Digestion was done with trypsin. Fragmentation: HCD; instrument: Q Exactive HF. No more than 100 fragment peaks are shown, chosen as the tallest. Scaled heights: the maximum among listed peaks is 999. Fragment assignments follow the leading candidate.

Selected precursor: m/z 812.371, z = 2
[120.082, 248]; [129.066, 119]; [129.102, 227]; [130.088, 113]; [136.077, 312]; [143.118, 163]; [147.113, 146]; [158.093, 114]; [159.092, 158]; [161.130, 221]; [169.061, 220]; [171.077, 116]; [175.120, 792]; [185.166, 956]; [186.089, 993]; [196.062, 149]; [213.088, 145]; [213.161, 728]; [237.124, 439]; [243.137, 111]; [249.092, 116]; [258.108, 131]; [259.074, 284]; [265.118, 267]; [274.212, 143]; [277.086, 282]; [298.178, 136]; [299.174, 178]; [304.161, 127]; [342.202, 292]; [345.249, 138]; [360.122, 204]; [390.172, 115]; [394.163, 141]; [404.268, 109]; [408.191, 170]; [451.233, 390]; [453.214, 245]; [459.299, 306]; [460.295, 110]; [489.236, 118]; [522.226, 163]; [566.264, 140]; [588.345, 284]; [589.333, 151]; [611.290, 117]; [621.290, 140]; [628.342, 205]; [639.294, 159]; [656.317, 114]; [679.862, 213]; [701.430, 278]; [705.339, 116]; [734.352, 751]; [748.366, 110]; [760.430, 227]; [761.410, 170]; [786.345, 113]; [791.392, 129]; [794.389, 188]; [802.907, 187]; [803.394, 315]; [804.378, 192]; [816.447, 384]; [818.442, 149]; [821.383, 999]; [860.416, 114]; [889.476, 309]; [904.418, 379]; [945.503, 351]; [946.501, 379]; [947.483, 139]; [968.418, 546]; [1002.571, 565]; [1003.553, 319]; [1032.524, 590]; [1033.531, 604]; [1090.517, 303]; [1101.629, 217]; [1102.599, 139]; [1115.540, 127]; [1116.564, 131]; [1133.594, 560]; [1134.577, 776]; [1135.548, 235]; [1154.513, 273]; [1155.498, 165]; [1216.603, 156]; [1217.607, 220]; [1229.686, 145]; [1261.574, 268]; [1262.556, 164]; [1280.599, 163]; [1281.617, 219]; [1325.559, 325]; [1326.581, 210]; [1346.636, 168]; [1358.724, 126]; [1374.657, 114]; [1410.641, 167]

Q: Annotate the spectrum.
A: y1 = 175.120, y2 = 304.161, y3 = 451.233, y4 = 566.264, y6 = 734.352, y7 = 821.383, y8 = 968.418, y9 = 1154.513, y11 = 1325.559, b2 = 186.089, b3 = 299.174, b6 = 656.317, y8-CH4SO = 904.418, y11-CH4SO = 1261.574, y12-CH4SO = 1374.657, b2-NH3 = 169.061, b5-NH3 = 453.214, b6-NH3 = 639.294, b11-H2O = 1155.498, a2 = 158.093, imm F = 120.082, imm W = 159.092

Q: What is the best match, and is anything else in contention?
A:
1. GQLGNWM(+15.99)SPADFQ(+0.98)R: firm